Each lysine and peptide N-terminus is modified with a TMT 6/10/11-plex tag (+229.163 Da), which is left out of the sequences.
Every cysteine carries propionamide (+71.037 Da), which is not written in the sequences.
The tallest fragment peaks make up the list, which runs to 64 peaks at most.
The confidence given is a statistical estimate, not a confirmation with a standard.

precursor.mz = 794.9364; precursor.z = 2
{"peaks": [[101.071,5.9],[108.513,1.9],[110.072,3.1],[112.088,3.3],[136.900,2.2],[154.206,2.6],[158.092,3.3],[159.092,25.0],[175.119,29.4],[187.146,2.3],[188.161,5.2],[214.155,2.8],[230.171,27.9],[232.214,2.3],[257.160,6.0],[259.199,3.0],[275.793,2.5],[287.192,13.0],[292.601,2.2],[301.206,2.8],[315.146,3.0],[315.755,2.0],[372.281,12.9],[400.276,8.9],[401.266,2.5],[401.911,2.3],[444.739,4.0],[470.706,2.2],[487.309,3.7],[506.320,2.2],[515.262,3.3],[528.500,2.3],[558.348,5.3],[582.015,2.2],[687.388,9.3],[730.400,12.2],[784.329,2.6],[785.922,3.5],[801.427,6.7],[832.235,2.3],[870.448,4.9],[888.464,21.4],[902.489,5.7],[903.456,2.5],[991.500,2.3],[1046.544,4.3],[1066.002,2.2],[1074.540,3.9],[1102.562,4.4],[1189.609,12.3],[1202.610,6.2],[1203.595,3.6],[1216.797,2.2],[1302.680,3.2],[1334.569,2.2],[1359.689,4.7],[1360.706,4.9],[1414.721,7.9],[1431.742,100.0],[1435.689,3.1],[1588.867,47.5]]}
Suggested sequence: GISAENSWQIVR
Confidence: 99%
Modified residues: only the fixed ones
Molecular formula: C67[13C]4H114N19[15N]O21
Mass error: +0.7 ppm
Bonds covered: 10 of 11
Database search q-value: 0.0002
Source protein: PX domain-containing protein kinase-like protein (Pxk, Q8BX57)
Protein positions: 43-54
Organism: Mus musculus
Residues the ladder does not order: I10-V11
Ions assigned: 175.12 (y1), 902.49 (y7), 1102.56 (y9), 1189.61 (y10), 1302.68 (y11), 287.19 (b1), 400.28 (b2), 487.31 (b3), 558.35 (b4), 687.39 (b5), 801.43 (b6), 888.46 (b7), 1074.54 (b8), 1202.61 (b9), 158.09 (y1-NH3), 257.16 (y2-NH3), 870.45 (b7-H2O), 259.20 (a1), 372.28 (a2), 1046.54 (a8), 785.92 (p-H2O(2+)), 1588.87 (p), 515.26 (int(SWQI)), 101.07 (Imm-Q), 112.09 (Imm-R-NH3), 159.09 (Imm-W), 230.17 (whole tag)

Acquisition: The sample was obtained from Mus musculus. Sample details: material: brain myelin; mixed conditions: wild type and FA2H knockout at 6, 13 and 17 months. Proteolytic enzyme: trypsin. Measured on LTQ Orbitrap Velos. The peak lists were processed by MaxQuant, which moves fragments of known charge to their 1+ m/z.